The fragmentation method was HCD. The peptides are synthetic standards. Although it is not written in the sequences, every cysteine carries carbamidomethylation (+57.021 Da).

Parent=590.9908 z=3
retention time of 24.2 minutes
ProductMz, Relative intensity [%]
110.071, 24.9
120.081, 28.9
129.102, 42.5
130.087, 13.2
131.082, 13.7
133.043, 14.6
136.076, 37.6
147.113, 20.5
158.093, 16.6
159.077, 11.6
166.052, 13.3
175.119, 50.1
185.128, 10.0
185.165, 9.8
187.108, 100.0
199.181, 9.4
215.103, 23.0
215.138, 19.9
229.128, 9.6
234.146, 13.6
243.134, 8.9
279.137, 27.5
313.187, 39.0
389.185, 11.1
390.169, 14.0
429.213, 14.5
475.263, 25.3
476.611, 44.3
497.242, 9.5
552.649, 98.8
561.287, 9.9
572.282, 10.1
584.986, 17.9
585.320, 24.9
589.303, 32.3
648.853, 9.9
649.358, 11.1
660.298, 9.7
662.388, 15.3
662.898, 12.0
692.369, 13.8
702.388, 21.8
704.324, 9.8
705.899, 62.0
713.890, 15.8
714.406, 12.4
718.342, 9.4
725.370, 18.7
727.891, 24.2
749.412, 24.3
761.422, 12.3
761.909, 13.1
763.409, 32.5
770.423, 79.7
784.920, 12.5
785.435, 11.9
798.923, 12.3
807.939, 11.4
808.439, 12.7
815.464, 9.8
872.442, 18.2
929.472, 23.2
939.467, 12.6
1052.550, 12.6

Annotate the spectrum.
175.119 y1+ +R; 475.263 y5+; 589.303 y6+ +N; 702.388 y7+ +L; 815.464 y8+ +L; 714.406 y14++; 476.611 y14+++; 552.649 y16+++ +VE; 215.103 b2+ +DV; 429.213 b8++; 648.853 b12++; 692.369 b13++ +S; 727.891 b14++ +A; 763.409 b15++ +A; 798.923 b16++ +A; 158.093 y1-NH3+; 229.128 y2-NH3+; 572.282 y6-NH3+; 662.388 y13-NH3++; 705.899 y14-NH3++; 770.423 y15-NH3++; 939.467 b9-NH3+; 1052.550 b10-NH3+; 187.108 a2+; 584.986 prec-H2O+++; 585.320 prec-NH3+++; 131.082 int(SA-CO); 159.077 int(SA); 649.358 b12++ iso1

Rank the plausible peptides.
DVESGRGRVLLNSAAAR
Certainty: confident